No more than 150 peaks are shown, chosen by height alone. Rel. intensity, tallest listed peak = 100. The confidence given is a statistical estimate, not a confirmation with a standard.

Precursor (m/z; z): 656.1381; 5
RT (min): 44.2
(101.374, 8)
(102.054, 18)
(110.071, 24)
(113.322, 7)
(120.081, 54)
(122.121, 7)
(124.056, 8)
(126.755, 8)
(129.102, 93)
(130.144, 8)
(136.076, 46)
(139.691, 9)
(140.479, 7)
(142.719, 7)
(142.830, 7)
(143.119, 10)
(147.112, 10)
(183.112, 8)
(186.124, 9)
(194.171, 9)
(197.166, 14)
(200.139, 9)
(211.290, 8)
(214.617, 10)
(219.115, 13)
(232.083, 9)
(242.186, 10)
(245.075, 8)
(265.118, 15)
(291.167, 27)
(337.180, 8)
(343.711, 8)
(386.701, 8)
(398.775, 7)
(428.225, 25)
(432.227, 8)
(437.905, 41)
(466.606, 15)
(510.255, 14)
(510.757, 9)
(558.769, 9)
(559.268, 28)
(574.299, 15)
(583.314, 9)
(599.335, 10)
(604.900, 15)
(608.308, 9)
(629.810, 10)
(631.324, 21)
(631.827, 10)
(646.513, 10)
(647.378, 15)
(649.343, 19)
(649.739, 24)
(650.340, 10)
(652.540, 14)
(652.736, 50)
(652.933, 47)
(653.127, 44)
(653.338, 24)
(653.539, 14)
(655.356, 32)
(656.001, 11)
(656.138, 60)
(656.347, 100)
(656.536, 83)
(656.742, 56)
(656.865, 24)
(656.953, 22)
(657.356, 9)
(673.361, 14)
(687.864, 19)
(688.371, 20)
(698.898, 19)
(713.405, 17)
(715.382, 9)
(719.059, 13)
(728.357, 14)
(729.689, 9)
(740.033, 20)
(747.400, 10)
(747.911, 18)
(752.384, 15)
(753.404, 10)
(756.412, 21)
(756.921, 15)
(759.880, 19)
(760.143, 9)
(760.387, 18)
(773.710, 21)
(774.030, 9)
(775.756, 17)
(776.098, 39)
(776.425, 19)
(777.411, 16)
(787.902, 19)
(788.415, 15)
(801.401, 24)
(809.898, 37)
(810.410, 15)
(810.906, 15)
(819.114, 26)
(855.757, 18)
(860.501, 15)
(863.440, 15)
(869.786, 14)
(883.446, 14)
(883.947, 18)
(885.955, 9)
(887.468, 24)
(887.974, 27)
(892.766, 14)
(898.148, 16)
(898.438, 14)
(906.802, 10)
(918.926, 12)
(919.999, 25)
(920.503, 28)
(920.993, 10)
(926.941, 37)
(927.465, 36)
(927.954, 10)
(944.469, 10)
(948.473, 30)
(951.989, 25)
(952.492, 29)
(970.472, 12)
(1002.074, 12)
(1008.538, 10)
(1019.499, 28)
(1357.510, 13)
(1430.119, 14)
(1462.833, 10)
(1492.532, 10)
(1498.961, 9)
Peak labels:
y1	147.112
y3	291.167
y4	428.225
y4^2	214.617
y5	559.268
y7	801.401
y8	948.473
y9	1019.499
y9^2	510.255
y10^2	574.299
y11^2	631.324
y12^2	687.864
y13^2	752.384
y14^2	809.898
y15^2	883.446
y16^2	926.941
y23^3	898.438
b2	242.186
b6	713.405
b7	860.501
b10^2	599.335
b11^3	437.905
b13^2	756.412
b15^2	887.468
b16^2	951.989
b17^2	1008.538
b19^3	753.404
b23^3	906.802
y1-H2O	129.102
y2-H2O	186.124
b13-H2O^2	747.400
b13-NH3^2	747.911
precursor-H2O^5	652.540
precursor-NH3^5	652.736
precursor^5	656.138
imm(E)	102.054
imm(H)	110.071
imm(F)	120.081
y9^2 isotope	510.757
y11^2 isotope	631.827
precursor-NH3^5 isotope	652.933
y12^2 isotope	688.371
y15^2 isotope	883.947
b15^2 isotope	887.974
b16^2 isotope	952.492
Rank 1: KIKVDEFVTHNLSFDEINKAFELMHSGK
P(correct): 0.99
Lower-ranked matches: nothing close
Modifications: none
Monoisotopic mass: 3275.6649 Da
Mass error: -3.3 ppm
Bond coverage: 20 of 27
Protein match: Alcohol dehydrogenase class-3 (ADH5, P11766)
Location: 339-366
Species: Homo sapiens
Precursor neutral mass: 3275.654 Da
Residues the ladder does not order: K1-I2, K3-D5, V8-H10, E22-L23, S26-G27

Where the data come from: Sample origin: Homo sapiens. The sample was digested using trypsin. Precursors were fragmented using HCD.